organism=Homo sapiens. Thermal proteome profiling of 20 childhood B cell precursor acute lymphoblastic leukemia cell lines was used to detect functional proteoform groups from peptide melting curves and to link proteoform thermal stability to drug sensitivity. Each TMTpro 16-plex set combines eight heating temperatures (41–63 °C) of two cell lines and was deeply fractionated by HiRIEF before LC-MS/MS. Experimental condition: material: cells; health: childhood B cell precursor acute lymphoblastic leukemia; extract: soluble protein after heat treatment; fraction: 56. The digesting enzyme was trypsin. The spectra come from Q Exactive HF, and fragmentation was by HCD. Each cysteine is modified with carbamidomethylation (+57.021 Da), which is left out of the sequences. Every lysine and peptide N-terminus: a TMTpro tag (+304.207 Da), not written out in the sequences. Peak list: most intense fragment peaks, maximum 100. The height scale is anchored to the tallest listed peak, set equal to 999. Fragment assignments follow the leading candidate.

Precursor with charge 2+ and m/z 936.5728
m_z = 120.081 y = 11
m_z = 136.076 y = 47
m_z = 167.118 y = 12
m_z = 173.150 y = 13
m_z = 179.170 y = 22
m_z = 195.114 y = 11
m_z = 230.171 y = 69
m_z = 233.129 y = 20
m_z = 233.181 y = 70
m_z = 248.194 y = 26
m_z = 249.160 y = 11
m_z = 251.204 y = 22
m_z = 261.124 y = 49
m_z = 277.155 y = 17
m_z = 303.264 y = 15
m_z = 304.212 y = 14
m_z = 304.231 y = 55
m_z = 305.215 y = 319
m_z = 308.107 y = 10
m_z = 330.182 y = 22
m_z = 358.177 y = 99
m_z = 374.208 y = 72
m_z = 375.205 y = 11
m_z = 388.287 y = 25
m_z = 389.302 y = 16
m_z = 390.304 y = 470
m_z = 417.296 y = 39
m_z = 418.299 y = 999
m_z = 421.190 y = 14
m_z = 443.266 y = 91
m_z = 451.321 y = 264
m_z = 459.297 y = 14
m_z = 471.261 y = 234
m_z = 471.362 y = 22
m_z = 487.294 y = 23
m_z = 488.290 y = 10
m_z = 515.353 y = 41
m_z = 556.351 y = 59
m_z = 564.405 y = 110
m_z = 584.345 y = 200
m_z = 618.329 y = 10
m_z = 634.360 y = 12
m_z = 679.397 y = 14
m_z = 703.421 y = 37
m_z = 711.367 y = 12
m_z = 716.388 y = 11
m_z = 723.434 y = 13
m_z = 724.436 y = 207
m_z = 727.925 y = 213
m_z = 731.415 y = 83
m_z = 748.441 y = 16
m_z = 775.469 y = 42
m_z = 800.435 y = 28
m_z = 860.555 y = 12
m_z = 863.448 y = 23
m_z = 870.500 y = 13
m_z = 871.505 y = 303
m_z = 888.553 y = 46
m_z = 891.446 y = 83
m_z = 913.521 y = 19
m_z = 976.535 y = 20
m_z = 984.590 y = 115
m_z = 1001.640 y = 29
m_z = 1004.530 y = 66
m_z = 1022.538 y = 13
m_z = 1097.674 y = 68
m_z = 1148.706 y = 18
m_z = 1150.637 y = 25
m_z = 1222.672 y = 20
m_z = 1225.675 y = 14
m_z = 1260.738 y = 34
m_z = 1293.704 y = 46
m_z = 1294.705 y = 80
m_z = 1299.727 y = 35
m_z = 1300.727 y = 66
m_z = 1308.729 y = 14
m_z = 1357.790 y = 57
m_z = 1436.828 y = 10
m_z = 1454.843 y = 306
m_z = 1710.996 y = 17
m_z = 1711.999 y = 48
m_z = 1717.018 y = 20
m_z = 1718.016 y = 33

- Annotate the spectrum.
  451.321: y1 +K
564.405: y2 +I
724.436: y3 +C
871.505: y4 +F
984.590: y5 +I
1097.674: y6 +L
1260.738: y7 +Y
1357.790: y8 +P
679.397: y8²⁺
1454.843: y9 +P
727.925: y9²⁺
418.299: b1 +L
515.353: b2 +P
775.469: b4 +PY
888.553: b5 +L
1001.640: b6 +I
1148.706: b7 +F
1308.729: b8 +C
390.304: a1
860.555: a5
167.118: internal-PP-CO
195.114: internal-PP
233.129: internal-PY-CO
249.160: internal-YL-CO
261.124: internal-PY
277.155: internal-YL
308.107: internal-FC
358.177: internal-PPY
374.208: internal-PYL
421.190: internal-IFC
471.261: internal-PPYL
487.294: internal-PYLI
584.345: internal-PPYLI
634.360: internal-PYLIF
731.415: internal-PPYLIF
120.081: imm. F
136.076: imm. Y
305.215: intact tag

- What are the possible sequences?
  * LPPYLIFCIK - high

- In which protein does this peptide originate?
  Ubiquitin carboxyl-terminal hydrolase 39 (USP39, Q53GS9), residues 446 to 455.

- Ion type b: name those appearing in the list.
  b1, b2, b4, b5, b6, b7 and b8.

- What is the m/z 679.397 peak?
  Assignment for m/z 679.397: y8²⁺, i.e. the last 8 residues (PYLIFCIK), charge 2+.